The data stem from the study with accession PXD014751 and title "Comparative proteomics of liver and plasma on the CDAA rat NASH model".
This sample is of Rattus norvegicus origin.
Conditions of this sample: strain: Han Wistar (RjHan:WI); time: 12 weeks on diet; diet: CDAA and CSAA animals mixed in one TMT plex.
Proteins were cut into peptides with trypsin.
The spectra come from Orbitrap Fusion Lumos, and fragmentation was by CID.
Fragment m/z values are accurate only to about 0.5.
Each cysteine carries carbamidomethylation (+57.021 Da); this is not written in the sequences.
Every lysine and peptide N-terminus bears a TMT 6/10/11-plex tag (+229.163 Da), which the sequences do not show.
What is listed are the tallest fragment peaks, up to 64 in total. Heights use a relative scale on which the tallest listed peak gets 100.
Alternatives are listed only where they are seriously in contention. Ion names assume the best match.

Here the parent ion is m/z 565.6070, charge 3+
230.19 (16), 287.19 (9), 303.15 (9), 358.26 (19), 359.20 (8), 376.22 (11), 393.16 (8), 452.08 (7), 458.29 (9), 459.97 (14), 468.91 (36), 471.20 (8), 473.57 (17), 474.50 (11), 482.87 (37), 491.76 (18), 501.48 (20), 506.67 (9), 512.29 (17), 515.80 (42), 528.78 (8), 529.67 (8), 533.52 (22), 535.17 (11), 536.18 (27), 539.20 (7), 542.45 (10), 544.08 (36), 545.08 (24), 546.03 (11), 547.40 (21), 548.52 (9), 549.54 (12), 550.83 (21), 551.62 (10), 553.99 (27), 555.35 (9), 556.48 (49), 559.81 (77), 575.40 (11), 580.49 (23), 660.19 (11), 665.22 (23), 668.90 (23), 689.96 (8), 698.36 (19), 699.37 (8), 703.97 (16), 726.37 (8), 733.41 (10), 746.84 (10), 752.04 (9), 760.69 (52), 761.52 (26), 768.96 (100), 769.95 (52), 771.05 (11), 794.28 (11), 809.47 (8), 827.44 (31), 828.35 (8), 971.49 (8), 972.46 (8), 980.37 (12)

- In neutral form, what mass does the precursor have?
  Neutral mass = 3 × (m/z − 1.00728) = 1693.799 Da.

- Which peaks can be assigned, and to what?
  376.22 (y3) | 536.18 (y4) | 665.22 (y5) | 794.28 (y6) | 980.37 (y7) | 668.90 (y10++) | 458.29 (b2) | 515.80 (b6++) | 580.49 (b7++) | 703.97 (b9++) | 760.69 (b10++) | 698.36 (b4-NH3) | 358.26 (b4++ or y3-H2O) | 559.81 (prec-H2O+++) | 699.37 (b4-NH3 M+1)

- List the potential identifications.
  EVTRWEECSNR (99%)

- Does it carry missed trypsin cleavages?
  No cut occurred after R4, so the count is 1.

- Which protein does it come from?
  Starch-binding domain-containing protein 1 (Stbd1, Q5FVN1), residues 305 to 315.